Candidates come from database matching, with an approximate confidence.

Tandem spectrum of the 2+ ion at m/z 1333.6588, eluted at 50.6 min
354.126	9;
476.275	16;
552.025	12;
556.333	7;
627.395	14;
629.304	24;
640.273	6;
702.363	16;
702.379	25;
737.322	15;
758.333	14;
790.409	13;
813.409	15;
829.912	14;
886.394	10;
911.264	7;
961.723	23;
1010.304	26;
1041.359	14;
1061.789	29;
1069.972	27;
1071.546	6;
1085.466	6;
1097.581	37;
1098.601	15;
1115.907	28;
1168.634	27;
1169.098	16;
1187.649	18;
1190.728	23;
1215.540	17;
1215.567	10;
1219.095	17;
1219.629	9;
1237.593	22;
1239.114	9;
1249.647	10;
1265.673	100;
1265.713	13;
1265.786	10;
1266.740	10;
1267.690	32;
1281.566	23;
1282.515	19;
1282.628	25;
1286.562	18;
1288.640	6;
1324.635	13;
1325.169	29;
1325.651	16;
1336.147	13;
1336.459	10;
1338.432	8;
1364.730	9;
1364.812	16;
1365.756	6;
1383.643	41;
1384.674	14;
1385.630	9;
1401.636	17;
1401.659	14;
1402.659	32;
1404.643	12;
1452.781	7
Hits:
#1 [+57.0215]-GDTPASATAGDTLSVPAPAVQPEESLK - doubtful, 30%
#2 other - leaning, 70%
Fragment matches:
- y4, 476.275
- y6, 702.363
- b8, 758.333
- y7-NH3, 813.409
- b10, 886.394
- y10, 1097.581
- y11, 1168.634
- b13, 1215.540
- y12, 1265.673
- precursor-H2O(2+), 1324.635
- precursor-NH3(2+), 1325.169
- y13, 1364.730
- b15-H2O, 1383.643
- b15, 1401.659

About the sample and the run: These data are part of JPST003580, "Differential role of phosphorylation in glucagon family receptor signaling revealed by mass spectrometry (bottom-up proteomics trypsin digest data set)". Organism: Homo sapiens. The digestion used trypsin.